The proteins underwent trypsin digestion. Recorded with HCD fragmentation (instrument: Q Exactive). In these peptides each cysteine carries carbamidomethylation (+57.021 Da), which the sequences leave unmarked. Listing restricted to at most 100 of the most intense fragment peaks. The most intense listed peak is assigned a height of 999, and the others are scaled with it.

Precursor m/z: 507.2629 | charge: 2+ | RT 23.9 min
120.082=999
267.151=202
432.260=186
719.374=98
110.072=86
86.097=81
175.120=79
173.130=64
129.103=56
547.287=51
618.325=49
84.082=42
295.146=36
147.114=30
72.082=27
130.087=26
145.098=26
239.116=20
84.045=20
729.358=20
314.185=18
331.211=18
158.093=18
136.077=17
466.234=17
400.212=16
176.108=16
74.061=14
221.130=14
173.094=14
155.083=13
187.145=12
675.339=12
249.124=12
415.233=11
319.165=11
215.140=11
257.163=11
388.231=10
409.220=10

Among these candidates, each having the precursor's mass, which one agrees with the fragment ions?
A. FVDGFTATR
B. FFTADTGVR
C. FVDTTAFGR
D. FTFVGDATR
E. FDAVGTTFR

Answer: B
The matched b and y ions number 1 for A, 7 for B, 1 for C, 3 for D and 1 for E.

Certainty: almost certain, 99%
Fragment ions: 120.082 -> imm(F), 267.151 -> a2, 432.260 -> y4, 719.374 -> y7, 175.120 -> y1, 547.287 -> y5, 618.325 -> y6, 295.146 -> b2, 72.082 -> imm(V), 145.098 -> int. TA-CO, 314.185 -> y3-NH3, 331.211 -> y3, 158.093 -> y1-NH3, 74.061 -> imm(T), 221.130 -> int. FT-CO, 173.094 -> int. TA, 155.083 -> int. TA-H2O, 249.124 -> int. FT, 415.233 -> y4-NH3, 257.163 -> y2-NH3